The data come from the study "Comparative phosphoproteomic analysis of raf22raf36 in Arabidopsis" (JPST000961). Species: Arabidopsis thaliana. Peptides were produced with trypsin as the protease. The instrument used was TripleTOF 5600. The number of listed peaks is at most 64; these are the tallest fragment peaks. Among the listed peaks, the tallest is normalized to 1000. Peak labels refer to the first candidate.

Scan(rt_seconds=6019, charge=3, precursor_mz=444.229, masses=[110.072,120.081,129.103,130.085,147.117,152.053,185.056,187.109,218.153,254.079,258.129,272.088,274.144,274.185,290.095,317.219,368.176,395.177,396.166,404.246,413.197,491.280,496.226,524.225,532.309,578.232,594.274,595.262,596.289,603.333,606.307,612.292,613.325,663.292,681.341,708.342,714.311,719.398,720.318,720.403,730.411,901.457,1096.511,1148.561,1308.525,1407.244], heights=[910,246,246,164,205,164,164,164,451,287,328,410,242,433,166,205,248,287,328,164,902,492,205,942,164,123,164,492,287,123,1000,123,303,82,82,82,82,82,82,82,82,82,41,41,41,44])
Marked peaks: 110.072: immonium H; 120.081: immonium F; 129.103: y1-H2O; 130.085: y1-NH3; 147.117: y1; 187.109: int(SV); 218.153: y2; 258.129: b2-H2O; 272.088: int(DSS-H2O); 274.144: int(SSV); 290.095: int(DSS); 317.219: y3; 395.177: b3-H2O; 396.166: b3-NH3; 404.246: y4; 413.197: b3; 491.280: y5; 524.225: b4-NH3; 594.274: b5-H2O; 595.262: b5-NH3; 606.307: y6; 612.292: b5; 708.342: b6-NH3; 719.398: y7; 901.457: y9-NH3; 1096.511: b10-NH3
Ranked matches:
1. QFHQALDSSVAK (secure)
Modifications: none; Monoisotopic mass: 1329.6677 Da; Share of listed intensity explained: 74%; Backbone bonds with an ion: 8 of 11; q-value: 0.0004; Measured neutral mass: 1329.665 Da; Order taken from the database: Q1-H3, Q4-A5